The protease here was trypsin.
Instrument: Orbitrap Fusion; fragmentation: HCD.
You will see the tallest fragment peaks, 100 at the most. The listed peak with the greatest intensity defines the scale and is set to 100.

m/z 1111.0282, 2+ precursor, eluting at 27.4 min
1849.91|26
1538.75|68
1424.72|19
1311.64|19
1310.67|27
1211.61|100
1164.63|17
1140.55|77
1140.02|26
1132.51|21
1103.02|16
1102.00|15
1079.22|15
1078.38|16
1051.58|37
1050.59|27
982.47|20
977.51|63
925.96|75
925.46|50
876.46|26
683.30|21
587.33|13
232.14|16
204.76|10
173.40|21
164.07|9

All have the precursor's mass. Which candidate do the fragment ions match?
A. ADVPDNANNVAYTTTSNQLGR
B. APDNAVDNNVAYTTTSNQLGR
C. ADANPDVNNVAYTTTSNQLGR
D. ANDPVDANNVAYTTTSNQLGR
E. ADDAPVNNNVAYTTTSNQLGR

Answer: C

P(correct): 0.99
Interpreted peaks: 1211.61 = y11, 1140.55 = y10, 925.96 = y17^2+i, 1538.75 = y14, 977.51 = y9, 925.46 = y17^2, 1310.67 = y12, 876.46 = y8, 1849.91 = y17, 683.30 = b7, 982.47 = y18^2, 1424.72 = y13, 232.14 = y2, 587.33 = y5